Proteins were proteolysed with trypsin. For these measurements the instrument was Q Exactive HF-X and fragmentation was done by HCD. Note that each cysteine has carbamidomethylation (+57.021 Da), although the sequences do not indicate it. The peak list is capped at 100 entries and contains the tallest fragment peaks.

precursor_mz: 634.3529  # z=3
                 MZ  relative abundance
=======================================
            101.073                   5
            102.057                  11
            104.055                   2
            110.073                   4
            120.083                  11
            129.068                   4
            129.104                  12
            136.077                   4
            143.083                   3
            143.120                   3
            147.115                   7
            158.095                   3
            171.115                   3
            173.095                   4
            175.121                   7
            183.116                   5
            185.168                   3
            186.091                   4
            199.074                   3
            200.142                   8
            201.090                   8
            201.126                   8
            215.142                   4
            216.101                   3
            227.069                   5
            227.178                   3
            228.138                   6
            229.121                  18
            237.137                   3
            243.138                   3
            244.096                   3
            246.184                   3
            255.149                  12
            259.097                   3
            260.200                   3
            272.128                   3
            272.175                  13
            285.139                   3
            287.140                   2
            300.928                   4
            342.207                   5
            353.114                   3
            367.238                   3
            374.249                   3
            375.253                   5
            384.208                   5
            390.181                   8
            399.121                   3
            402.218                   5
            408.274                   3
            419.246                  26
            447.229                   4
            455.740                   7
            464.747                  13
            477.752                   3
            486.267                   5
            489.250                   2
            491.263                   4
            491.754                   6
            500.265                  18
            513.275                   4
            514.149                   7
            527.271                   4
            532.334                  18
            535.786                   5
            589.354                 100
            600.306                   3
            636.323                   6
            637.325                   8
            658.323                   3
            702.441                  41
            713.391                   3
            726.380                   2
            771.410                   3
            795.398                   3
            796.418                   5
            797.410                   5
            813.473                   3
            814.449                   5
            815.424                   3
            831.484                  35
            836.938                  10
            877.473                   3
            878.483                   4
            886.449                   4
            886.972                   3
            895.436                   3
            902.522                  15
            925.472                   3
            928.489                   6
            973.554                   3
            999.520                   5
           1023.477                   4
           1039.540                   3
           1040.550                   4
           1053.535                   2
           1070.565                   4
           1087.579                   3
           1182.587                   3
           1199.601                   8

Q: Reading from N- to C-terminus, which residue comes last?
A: R = arginine.

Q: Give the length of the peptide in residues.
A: Its length is 17 residues.

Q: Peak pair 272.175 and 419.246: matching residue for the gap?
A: Taking the difference yields 147.071, in agreement with phenylalanine (F), residue mass 147.068.

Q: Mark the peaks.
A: y1 = 175.121; y2 = 272.175; y3 = 419.246; y4 = 532.334; y5 = 589.354; y6 = 702.441; y7 = 831.484; y8 = 902.522; y9 = 973.554; b2 = 229.121; b3 = 342.207; b6 = 713.391; b8 = 928.489; b8²⁺ = 464.747; b9 = 999.520; b9²⁺ = 500.265; b10 = 1070.565; b10²⁺ = 535.786; b11 = 1199.601; b11²⁺ = 600.306; y1-NH3 = 158.095; y2-NH3 = 255.149; y3-NH3 = 402.218; y7-H2O = 813.473; y7-NH3 = 814.449; y14-H2O²⁺ = 771.410; b7-NH3 = 797.410; b8-H2O²⁺ = 455.740; b9-H2O²⁺ = 491.263; b9-NH3²⁺ = 491.754; b10-NH3 = 1053.535; b10-NH3²⁺ = 527.271; b11-NH3 = 1182.587; a2 = 201.126; int(AA) = 143.083; int(LG-CO) = 143.120; int(LG) = 171.115; int(AE-CO) = 173.095; int(NA) = 186.091; int(AE) = 201.090; int(EL-CO) = 215.142; int(TN) = 216.101; int(EL) = 243.138; int(NE) = 244.096; int(AAE) = 272.128; int(TNA) = 287.140; imm E = 102.057; imm F = 120.083

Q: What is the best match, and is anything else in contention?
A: IDIKNETNAAELGIFPR (99%)

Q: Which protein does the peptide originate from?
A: Transcription termination/antitermination protein NusA (nusA, A0A1D2LU93, Brochothrix thermosphacta), residues 335 to 351.

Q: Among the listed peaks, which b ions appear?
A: b2, b3, b6, b8, b9, b10 and b11.